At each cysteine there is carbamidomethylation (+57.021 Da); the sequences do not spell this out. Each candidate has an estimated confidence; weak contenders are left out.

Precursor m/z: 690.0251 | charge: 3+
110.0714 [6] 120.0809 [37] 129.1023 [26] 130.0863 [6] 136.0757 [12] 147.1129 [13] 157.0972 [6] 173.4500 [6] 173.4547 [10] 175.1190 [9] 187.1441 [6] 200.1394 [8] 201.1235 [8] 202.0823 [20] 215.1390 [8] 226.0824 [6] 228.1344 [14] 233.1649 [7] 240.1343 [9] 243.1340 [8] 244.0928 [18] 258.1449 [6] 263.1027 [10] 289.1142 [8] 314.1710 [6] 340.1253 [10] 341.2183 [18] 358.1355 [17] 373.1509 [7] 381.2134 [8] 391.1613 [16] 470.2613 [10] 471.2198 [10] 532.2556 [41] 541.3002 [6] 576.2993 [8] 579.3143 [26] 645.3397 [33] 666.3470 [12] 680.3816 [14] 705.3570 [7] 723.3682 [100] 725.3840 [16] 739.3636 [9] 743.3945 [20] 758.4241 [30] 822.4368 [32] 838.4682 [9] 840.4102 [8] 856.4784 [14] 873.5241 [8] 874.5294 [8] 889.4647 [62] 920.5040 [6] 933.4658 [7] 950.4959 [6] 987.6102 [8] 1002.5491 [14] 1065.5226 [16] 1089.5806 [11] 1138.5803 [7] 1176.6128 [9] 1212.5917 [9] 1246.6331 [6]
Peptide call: EKESIGVIFDQVGSPTYAK - near certain, 99%
Precursor mass error: +0.5 ppm
Intensity explained: 51%
Bond coverage: 11 of 18
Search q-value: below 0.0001
Protein: dTDP-4-dehydrorhamnose reductase (rfbD, A0AA86AMY1)
Residues: 171-189
Taxon: Sulfurospirillum multivorans
Order not shown by the fragments: E1-K2, E3-V7, P15-T16, Y17-A18
Annotation:
- 147.1129: y(1) +K
- 381.2134: y(3) +YA
- 579.3143: y(5) +PT
- 666.3470: y(6) +S
- 723.3682: y(7) +G
- 822.4368: y(8) +V
- 950.4959: y(9) +Q
- 1065.5226: y(10) +D
- 1212.5917: y(11) +F
- 258.1449: b(2) +EK
- 743.3945: b(7)
- 856.4784: b(8) +I
- 1246.6331: b(11) +FDQ
- 129.1023: y(1)-H2O
- 130.0863: y(1)-NH3
- 200.1394: y(2)-H2O
- 201.1235: y(2)-NH3
- 705.3570: y(7)-H2O
- 933.4658: y(9)-NH3
- 240.1343: b(2)-H2O
- 725.3840: b(7)-H2O
- 838.4682: b(8)-H2O
- 157.0972: int. GV
- 228.1344: int. QV
- 244.0928: int. DQ
- 263.1027: int. FD
- 391.1613: int. FDQ
- 120.0809: F immonium
- 136.0757: Y immonium

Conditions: The study covers Sulfurospirillum multivorans and Sulfurospirillum cavolei NBRC 109482. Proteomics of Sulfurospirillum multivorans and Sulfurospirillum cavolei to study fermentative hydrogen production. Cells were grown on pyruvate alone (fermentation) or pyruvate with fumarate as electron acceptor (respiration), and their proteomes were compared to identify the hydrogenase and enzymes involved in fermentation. Sample details: material: cells; extract: crude extract, short SDS gel cleanup. The digesting enzyme was trypsin. The fragmentation method was HCD, and the measurements were made on Orbitrap Fusion.